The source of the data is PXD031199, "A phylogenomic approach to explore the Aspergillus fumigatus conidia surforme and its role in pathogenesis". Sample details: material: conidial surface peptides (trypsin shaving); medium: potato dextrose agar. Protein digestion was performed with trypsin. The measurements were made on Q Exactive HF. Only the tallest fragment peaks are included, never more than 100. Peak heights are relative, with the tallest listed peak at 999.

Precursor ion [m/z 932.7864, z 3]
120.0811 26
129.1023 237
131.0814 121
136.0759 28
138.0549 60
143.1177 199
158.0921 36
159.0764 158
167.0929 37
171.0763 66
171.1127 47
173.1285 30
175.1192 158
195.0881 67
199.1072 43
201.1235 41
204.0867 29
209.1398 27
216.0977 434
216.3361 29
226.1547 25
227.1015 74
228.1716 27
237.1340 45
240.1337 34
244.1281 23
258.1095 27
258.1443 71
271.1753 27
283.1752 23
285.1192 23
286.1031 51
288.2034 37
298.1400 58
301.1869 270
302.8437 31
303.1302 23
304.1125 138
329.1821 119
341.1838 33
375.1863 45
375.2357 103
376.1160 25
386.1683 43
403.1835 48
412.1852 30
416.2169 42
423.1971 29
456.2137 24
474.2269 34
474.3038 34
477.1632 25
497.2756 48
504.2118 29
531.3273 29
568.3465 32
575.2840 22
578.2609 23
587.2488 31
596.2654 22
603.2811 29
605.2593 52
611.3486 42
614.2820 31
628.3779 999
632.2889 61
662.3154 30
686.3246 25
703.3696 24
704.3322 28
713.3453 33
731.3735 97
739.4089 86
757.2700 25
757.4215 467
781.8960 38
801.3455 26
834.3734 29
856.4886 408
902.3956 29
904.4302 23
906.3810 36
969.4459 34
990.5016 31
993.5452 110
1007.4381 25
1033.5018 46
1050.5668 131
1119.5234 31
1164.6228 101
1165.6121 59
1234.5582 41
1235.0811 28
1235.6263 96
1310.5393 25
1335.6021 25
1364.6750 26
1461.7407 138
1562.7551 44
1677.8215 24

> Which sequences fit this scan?
SAGISTDVKMEDTPEANGHVEPGVSLR
Estimated confidence: 99%
Alternative assignments: none found

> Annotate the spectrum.
m/z 131.08: a(2)
m/z 143.12: int GI-CO
m/z 158.09: y(1)-NH3
m/z 159.08: b(2)
m/z 167.09: int GH-CO
m/z 171.11: int GI
m/z 173.13: int IS-CO
m/z 175.12: y(1)
m/z 195.09: int GH
m/z 199.11: int TP
m/z 201.12: int IS
m/z 209.14: int HV-CO
m/z 216.10: b(3)
m/z 227.10: int PE
m/z 228.17: int VK
m/z 237.13: int HV
m/z 240.13: int GIS-H2O
m/z 244.13: int GVS
m/z 258.14: int GIS
m/z 271.18: y(2)-NH3
m/z 286.10: int STD-H2O
m/z 288.20: y(2)
m/z 298.14: int PEA
m/z 301.19: a(4)
m/z 304.11: int STD
m/z 329.18: b(4)
m/z 341.18: int PGVS
m/z 375.24: y(3)
m/z 376.12: int MED
m/z 403.18: int STDV
m/z 412.19: int PEAN
m/z 416.22: b(5)
m/z 423.20: int GHVE
m/z 474.30: y(4)
m/z 477.16: int MEDT
m/z 497.28: y(9)++
m/z 504.21: int KMED
m/z 531.33: y(5)
m/z 611.35: y(6)-NH3
m/z 614.28: b(7)-H2O
m/z 628.38: y(6)
m/z 632.29: b(7)
m/z 713.35: b(8)-H2O
m/z 731.37: y(14)++
m/z 739.41: y(7)-H2O
m/z 757.42: y(7)
m/z 781.90: y(15)++
m/z 856.49: y(8)
m/z 902.40: b(18)++
m/z 969.45: y(18)++
m/z 990.50: b(10)
m/z 993.55: y(9)
m/z 1033.50: y(19)++
m/z 1050.57: y(10)
m/z 1119.52: b(11)
m/z 1164.62: y(11)
m/z 1234.56: b(12)
m/z 1335.60: b(13)
m/z 1364.68: y(13)
m/z 1461.74: y(14)
m/z 1677.82: y(16)

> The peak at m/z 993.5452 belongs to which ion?
m/z 993.5452 is assigned as y(9), that is, the last 9 residues (HVEPGVSLR), charge 1+.

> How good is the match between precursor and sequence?
Against the calculated m/z of 932.7871, the error is -0.8 ppm.

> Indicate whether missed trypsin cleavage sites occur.
The sequence shows 1: after K9.